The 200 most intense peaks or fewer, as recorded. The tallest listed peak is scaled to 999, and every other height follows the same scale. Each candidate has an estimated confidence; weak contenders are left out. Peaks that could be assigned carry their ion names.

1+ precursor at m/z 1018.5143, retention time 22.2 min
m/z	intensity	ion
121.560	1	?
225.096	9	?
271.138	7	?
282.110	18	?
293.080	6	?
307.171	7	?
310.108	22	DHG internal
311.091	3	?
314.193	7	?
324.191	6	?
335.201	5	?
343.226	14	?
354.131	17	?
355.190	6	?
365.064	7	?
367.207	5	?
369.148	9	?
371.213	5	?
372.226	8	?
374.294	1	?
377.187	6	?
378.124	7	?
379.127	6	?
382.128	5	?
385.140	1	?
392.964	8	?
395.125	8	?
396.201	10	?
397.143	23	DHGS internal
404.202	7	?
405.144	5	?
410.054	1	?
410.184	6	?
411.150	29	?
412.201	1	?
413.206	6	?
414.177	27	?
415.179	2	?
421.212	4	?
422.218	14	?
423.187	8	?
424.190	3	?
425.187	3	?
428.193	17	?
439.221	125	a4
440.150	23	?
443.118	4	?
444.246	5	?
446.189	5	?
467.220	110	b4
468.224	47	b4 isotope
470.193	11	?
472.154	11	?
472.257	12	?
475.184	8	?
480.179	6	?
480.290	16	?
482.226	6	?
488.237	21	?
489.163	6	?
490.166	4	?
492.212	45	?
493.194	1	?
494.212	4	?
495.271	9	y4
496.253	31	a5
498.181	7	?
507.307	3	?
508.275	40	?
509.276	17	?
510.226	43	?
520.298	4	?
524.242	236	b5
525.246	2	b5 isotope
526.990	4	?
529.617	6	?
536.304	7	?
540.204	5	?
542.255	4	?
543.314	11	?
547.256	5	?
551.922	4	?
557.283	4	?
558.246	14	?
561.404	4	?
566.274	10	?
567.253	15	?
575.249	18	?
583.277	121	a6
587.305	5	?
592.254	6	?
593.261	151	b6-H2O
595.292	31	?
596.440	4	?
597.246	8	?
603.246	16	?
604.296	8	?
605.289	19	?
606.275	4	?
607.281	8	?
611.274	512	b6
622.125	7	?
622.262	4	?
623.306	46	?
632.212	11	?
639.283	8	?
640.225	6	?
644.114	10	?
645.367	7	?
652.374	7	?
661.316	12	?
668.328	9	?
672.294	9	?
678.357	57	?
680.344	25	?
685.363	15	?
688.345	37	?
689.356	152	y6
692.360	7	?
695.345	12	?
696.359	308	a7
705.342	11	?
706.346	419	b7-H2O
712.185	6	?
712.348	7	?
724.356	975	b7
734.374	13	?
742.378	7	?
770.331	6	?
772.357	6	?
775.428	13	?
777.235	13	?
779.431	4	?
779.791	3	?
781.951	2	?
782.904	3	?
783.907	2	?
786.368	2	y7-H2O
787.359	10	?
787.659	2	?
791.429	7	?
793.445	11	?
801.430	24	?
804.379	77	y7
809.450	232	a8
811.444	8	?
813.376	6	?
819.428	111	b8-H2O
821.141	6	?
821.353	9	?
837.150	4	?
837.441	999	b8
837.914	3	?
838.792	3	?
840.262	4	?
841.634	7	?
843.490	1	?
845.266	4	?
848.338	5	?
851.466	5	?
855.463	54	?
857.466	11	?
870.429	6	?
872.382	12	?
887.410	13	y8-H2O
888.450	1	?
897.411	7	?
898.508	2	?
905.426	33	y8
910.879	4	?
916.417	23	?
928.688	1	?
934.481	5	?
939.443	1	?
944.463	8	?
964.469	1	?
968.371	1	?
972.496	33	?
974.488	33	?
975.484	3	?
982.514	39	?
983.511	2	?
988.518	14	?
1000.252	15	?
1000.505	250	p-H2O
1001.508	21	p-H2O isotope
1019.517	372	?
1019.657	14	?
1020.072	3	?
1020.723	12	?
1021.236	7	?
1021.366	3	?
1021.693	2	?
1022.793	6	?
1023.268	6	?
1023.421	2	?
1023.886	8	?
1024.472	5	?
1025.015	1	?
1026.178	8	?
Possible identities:
  ITDHGSLIY (prob. 0.99)
Mods: none; Formula: C46H71N11O15; Precursor error: -6.0 ppm; Share of listed intensity explained: 71%; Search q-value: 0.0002

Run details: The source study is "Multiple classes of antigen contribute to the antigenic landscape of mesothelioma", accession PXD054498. Organism of origin: Homo sapiens. Pleural effusion cells lysed; HLA class I complexes immunoprecipitated with W6/32 on Protein A resin, eluted with 10% acetic acid, filtered through a 5 kDa cutoff; Evosep One Whisper 20 SPD, timsTOF Pro 2 DDA with iRT peptides. Keep in mind that nobody digested this sample with a protease before measuring it. The spectra were recorded on Bruker Daltonics timsTOF series.